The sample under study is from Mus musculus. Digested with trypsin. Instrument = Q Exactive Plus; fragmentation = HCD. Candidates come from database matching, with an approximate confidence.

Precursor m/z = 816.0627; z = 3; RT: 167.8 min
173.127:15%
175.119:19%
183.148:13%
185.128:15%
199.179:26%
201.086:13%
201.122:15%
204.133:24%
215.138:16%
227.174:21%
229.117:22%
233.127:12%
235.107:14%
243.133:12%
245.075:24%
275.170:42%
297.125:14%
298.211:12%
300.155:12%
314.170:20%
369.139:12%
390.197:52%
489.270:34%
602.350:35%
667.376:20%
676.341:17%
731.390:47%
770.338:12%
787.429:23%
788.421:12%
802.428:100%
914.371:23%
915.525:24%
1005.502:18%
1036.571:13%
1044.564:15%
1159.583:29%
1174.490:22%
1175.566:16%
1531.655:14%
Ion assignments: 185.128 = int. IA, 201.086 = int. AE, 201.122 = int. LD-CO, 204.133 = y(2), 215.138 = int. EI-CO, 229.117 = int. LD, 243.133 = int. EI, 245.075 = int. DE, 275.170 = y(3), 314.170 = int. EIA, 390.197 = y(4), 489.270 = y(5), 602.350 = y(6), 731.390 = y(7), 770.338 = b(6), 802.428 = y(8), 914.371 = b(8), 915.525 = y(9), 1044.564 = y(10), 1159.583 = y(11), 1174.490 = b(10), 1531.655 = b(13)
Best candidate: WAFFM[+15.9949]ASGPYLDEIAELVDAGK
Estimated confidence: confident, 98%
Modified residues: oxidation on M5
Calculated monoisotopic mass: 2445.1562 Da
Error: +4.1 ppm
Matched intensity: 68%
Bond coverage: 13 of 21
Taxon: Mus musculus
Residues the ladder does not order: W1-A6, S7-G8, P9-Y10, G21-K22